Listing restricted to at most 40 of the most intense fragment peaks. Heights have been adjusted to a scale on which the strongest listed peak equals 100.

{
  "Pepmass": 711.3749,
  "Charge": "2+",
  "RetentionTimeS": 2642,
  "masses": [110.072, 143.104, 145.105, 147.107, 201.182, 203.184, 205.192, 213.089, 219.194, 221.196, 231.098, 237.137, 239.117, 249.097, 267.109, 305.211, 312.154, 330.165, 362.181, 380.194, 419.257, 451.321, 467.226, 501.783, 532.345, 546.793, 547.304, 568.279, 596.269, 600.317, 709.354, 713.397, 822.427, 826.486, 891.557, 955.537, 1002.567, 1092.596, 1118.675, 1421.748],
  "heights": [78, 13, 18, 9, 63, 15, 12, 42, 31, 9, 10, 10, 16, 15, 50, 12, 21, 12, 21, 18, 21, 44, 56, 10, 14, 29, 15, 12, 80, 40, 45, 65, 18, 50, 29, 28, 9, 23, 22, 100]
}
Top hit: [Acetyl]-STVHEILC[Methylthio]K[iTRAQ8plex]
Conf.: 99%
Chemical formula: C54[13C]7H104N15[15N]O18S2
Error: -0.6 ppm
Bond coverage: 7 of 8
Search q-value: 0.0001
Measured neutral mass: 1420.735 Da
Residues the ladder does not order: S1-T2
Fragment annotation: Imm-H at 110.07, b2-H2O at 213.09, b2 at 231.10, VH internal at 237.14, HE-CO internal at 239.12, HE-H2O internal at 249.10, HE internal at 267.11, tag ion at 305.21, b3-H2O at 312.15, b3 at 330.17, HEI-H2O internal at 362.18, HEI internal at 380.19, y1 at 451.32, b4 at 467.23, y6^2+ at 546.79, b5 at 596.27, y2 at 600.32, b6 at 709.35, y3 at 713.40, b7 at 822.43, y4 at 826.49, y5 at 955.54, y6 at 1092.60, precursor at 1421.75

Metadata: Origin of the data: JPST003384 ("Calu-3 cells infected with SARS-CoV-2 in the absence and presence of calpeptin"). The origin of the sample is Homo sapiens. The sample: strain: Calu-3; material: cells. Protein digestion was performed with trypsin. Data were collected on TripleTOF 5600.